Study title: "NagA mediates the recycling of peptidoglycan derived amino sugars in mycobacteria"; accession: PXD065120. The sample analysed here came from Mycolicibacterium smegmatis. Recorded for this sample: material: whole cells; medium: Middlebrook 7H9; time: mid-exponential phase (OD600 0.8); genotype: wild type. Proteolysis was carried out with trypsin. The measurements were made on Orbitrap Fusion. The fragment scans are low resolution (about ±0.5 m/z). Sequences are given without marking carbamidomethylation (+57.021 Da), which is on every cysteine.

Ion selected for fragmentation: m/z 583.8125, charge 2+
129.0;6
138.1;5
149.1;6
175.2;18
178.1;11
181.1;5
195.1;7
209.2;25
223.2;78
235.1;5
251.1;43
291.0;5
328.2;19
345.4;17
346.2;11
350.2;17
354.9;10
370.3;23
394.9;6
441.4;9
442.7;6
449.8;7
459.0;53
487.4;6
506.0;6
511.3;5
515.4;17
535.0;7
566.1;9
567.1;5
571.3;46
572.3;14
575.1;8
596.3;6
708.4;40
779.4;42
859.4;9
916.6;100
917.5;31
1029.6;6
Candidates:
- HIHAHPELGR (high, 99%)
Mods: none | Calculated mass: 1165.6105 Da | Precursor mass error: -0.0 ppm | Explained intensity: 77% | Backbone bonds with an ion: 7 of 9 | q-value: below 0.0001 | Neutral mass: 1165.610 Da
Explained peaks: 916.6 = y8 | 223.2 = a2 | 459.0 = y8 2+ | 571.3 = y5 | 251.1 = b2 | 779.4 = y7 | 708.4 = y6 | 917.5 = y8 isotope | 370.3 = b3-H2O | 328.2 = y3-NH3 | 175.2 = y1 | 345.4 = y3 | 515.4 = y9 2+ | 572.3 = y5 isotope | 354.9 = y6 2+ | 575.1 = p-H2O 2+ | 449.8 = y8-H2O 2+ | 1029.6 = y9 | 596.3 = b5